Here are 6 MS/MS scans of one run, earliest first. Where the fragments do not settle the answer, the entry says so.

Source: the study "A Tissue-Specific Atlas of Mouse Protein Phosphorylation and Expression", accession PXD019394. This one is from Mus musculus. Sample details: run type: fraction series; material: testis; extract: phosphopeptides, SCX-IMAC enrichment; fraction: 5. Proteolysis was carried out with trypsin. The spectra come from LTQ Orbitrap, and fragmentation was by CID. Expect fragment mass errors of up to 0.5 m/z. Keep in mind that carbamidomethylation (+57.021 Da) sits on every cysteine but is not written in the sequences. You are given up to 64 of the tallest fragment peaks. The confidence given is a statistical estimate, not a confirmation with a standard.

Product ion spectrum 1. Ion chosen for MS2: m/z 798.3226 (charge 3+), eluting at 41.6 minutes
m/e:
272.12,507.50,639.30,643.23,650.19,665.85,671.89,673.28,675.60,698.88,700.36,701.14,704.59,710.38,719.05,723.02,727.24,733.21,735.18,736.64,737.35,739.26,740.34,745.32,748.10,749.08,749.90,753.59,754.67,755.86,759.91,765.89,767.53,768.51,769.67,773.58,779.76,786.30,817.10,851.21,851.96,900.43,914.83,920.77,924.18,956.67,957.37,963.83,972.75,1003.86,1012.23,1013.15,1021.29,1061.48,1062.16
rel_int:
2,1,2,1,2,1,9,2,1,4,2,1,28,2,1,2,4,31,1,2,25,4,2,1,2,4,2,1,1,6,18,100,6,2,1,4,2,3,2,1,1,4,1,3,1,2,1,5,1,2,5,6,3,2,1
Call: S[+79.9663]PSEIS[+79.9663]VHVGIDDTSRNS[+79.9663]PR
Confidence: 0.65
Next best: S[+79.9663]PSEIS[+79.9663]VHVGIDDTS[+79.9663]RNSPR (prob. 0.10); SPS[+79.9663]EIS[+79.9663]VHVGIDDTSRNS[+79.9663]PR (prob. 0.10)
Too few site-determining ions to place the modification firmly.
Protein: Copper-transporting ATPase 1 (Atp7a, Q64430)
Labelled peaks for the leading candidate: 698.88 (y12^2), 767.53 (y13^2), 817.10 (y14^2), 900.43 (y15^2), 1021.29 (y17^2), 749.08 (b13^2), 920.77 (b16^2), 704.59 (y18-H2O^3), 733.21 (a6), 765.89 (precursor-H3PO4^3)

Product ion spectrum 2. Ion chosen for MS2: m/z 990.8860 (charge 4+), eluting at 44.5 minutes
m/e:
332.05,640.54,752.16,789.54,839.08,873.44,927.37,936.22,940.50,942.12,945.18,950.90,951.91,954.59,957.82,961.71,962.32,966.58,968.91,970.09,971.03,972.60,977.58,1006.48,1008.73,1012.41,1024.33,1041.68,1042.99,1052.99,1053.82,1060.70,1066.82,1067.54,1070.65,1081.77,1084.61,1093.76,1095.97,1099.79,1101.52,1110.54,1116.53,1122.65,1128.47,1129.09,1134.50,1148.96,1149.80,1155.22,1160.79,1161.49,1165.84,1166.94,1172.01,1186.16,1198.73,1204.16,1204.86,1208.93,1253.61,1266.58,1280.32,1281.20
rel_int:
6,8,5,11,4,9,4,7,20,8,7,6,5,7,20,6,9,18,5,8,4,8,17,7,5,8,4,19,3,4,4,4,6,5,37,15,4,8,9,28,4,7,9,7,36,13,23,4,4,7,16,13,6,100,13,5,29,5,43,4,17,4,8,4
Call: DSFIDSSSS[+79.9663]SSNCT[+79.9663]SGSSKTNSPSIS[+79.9663]PSMLSNAEHK
Confidence: 0.10
Next best: DSFIDSSSS[+79.9663]SSNCTSGS[+79.9663]SKTNSPSISPS[+79.9663]MLSNAEHK (prob. 0.10); DSFIDSSSS[+79.9663]SSNCTSGSS[+79.9663]KTNSPSISPS[+79.9663]MLSNAEHK (prob. 0.10); DSFIDSSSS[+79.9663]SSNCTS[+79.9663]GSSKTNSPSISPS[+79.9663]MLSNAEHK (prob. 0.05); another sequence or form (prob. 0.65)
Too few site-determining ions to place the modification firmly.
Labelled peaks for the leading candidate: 1280.32 (y11), 789.54 (y14^2), 940.50 (y17^2), 1070.65 (y29^3), 1128.47 (y31^3), 1166.94 (y32^3), 1204.86 (y33^3), 1253.61 (y34^3), 1006.48 (b9), 977.58 (b18^2), 1148.96 (b21^2), 332.05 (b3-H2O), 1041.68 (b19^2 or y28^3), 1099.79 (y30^3 or b21-H3PO4^2), 966.58 (precursor-H3PO4^4), 1281.20 (y11 iso1)

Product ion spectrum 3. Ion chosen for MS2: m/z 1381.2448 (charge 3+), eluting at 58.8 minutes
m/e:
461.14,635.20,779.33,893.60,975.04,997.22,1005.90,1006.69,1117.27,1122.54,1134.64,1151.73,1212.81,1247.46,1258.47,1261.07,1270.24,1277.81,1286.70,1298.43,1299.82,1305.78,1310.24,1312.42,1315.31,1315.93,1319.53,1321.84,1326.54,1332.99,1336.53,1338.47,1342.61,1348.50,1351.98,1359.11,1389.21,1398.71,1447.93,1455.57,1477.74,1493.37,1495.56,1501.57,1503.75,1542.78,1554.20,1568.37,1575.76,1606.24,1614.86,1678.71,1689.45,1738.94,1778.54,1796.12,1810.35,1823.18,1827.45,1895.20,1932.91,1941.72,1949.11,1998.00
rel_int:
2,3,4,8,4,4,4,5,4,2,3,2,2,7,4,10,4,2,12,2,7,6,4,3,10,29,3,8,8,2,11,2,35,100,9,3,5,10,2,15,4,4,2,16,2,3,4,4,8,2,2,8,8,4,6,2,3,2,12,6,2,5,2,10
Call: NAS[+79.9663]TSFQELEDKKELS[+79.9663]EES[+79.9663]EDEELQLEEFPMLK
Confidence: 0.55
Next best: NASTS[+79.9663]FQELEDKKELS[+79.9663]EES[+79.9663]EDEELQLEEFPMLK (prob. 0.20); NAST[+79.9663]SFQELEDKKELS[+79.9663]EES[+79.9663]EDEELQLEEFPMLK (prob. 0.15)
Too few site-determining ions to place the modification firmly.
Protein: DnaJ homolog subfamily C member 2 (Dnajc2, P54103)
Labelled peaks for the leading candidate: 635.20 (y5), 893.60 (y7), 1006.69 (y8), 1134.64 (y9), 1542.78 (y24^2), 1895.20 (y30^2), 1941.72 (b31^2), 1998.00 (b32^2), 1122.54 (y18-H3PO4^2), 1614.86 (y26-H3PO4^2), 1678.71 (y27-H3PO4^2), 1212.81 (b20-H3PO4^2), 1270.24 (b21-H3PO4^2), 1455.57 (b24-H3PO4^2), 1778.54 (b29-H3PO4^2), 1827.45 (b30-H3PO4^2), 1326.54 (b32-H2O^3), 1348.50 (precursor-H3PO4^3)

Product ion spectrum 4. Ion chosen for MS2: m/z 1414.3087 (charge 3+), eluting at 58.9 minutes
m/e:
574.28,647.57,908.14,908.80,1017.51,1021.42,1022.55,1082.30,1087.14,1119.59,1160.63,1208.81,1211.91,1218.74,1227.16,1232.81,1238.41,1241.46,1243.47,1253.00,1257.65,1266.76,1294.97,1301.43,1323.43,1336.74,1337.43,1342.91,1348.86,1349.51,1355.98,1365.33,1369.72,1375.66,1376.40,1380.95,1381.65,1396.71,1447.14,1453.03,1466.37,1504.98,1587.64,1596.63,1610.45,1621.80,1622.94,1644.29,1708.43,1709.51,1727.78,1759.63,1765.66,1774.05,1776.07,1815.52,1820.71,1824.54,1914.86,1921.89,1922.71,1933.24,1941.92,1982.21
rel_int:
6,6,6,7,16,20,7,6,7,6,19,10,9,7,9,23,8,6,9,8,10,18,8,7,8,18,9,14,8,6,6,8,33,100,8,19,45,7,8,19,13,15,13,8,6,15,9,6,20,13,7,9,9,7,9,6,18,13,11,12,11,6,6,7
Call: FIPKPQPVNPLFQDSPDLGLDYYSGDSS[+79.9663]MS[+79.9663]PLPSQSR picked at isotope +1
Confidence: 0.30
Next best: FIPKPQPVNPLFQDSPDLGLDYYSGDS[+79.9663]SMS[+79.9663]PLPSQSR picked at isotope +1 (prob. 0.25); FIPKPQPVNPLFQDSPDLGLDYYS[+79.9663]GDSSMS[+79.9663]PLPSQSR picked at isotope +1 (prob. 0.05); another sequence or form (prob. 0.40)
Too few site-determining ions to place the modification firmly.
Labelled peaks for the leading candidate: 574.28 (y5), 1082.30 (y9), 1921.89 (y16), 1266.76 (y22^2), 1504.98 (y26^2), 1610.45 (y28^2), 1765.66 (y31^2), 1365.33 (y36^3), 1021.42 (b9), 1621.80 (b14), 1017.51 (b18^2), 1241.46 (b22^2), 1323.43 (b23^2), 1453.03 (b26^2), 1238.41 (y11-H3PO4), 1257.65 (y22-H2O^2), 1232.81 (b22-H2O^2), 1596.63 (b29-H3PO4^2), 1820.71 (y32-NH3^2 or y32-H2O^2), 1381.65 (precursor-H3PO4^3), 1022.55 (b9 iso1), 1622.94 (b14 iso1), 1922.71 (y16 iso1)

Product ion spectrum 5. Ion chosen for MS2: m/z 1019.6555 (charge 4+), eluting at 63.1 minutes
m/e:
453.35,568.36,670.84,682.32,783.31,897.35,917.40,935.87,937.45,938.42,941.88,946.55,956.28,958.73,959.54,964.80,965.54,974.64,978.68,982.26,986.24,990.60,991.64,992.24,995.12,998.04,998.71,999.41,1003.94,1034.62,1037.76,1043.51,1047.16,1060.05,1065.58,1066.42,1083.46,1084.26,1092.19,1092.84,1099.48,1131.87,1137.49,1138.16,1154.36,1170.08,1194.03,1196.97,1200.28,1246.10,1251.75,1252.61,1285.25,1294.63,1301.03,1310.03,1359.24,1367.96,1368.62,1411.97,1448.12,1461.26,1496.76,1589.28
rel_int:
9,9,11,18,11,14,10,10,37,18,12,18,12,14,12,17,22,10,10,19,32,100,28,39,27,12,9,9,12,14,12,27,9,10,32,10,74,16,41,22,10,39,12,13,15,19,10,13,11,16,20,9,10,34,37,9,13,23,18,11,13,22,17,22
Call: SKQDPYIDSLS[+79.9663]GS[+79.9663]EDEASNPFCFWAGENTNDMFR picked at isotope +1
Confidence: 0.30
Next best: SKQDPYIDS[+79.9663]LSGS[+79.9663]EDEASNPFCFWAGENTNDMFR picked at isotope +1 (prob. 0.15); SKQDPYIDS[+79.9663]LS[+79.9663]GSEDEASNPFCFWAGENTNDMFR picked at isotope +1 (prob. 0.15); another sequence or form (prob. 0.40)
Too few site-determining ions to place the modification firmly.
Labelled peaks for the leading candidate: 453.35 (y3), 568.36 (y4), 682.32 (y5), 783.31 (y6), 897.35 (y7), 1083.46 (y9), 1154.36 (y10), 670.84 (y11^2), 946.55 (y15^2), 1047.16 (y17^2), 1034.62 (b9), 956.28 (b16^2), 992.24 (b17^2), 1092.84 (b19^2), 1294.63 (b22^2), 1367.96 (b23^2), 1461.26 (b24^2), 1496.76 (b25^2), 1137.49 (y10-NH3), 986.24 (b18-H3PO4^2), 1043.51 (b19-H3PO4^2), 1359.24 (b23-H2O^2), 1411.97 (b24-H3PO4^2), 995.12 (precursor-H3PO4^4)

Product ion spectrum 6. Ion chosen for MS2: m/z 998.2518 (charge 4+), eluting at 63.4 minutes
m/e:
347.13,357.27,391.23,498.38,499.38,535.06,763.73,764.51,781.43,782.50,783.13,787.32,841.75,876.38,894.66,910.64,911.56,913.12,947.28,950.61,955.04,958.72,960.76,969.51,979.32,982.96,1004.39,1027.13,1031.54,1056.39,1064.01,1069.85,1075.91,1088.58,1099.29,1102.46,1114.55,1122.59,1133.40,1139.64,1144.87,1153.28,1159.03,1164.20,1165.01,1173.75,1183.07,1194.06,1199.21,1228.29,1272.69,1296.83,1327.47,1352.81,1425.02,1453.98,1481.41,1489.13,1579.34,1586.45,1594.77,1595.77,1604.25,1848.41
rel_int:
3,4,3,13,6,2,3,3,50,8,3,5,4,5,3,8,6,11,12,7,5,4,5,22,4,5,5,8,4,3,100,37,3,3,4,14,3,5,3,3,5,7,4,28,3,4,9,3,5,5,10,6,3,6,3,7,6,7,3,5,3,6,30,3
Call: VFADGLALS[+79.9663]PAGGAADRDELPVLADAYLGATEPGEPLLR picked at isotope +2
Confidence: 0.85
Next best: another sequence or form (prob. 0.15)
Monoisotopic mass: 3986.9667 Da | Share of listed intensity explained: 31% | Protein: Tesmin (Tesmin, Q9WTJ6) | Residues the ladder does not order: V1-L8, S9-A14, A15-E19, L20-V22, L23-A24, D25-L28, A30-T31, P33-E35, P36-R39
Labelled peaks: 498.38 (y4), 781.43 (y7), 391.23 (y7^2), 910.64 (y8), 1139.64 (y11), 894.66 (y25^3), 787.32 (b8), 947.28 (b19^2), 1102.46 (b22^2), 1194.06 (b24^2), 1453.98 (b29^2), 1604.25 (b32^2), 955.04 (b20-H3PO4^2), 499.38 (y4 iso1), 782.50 (y7 iso1), 911.56 (y8 iso1)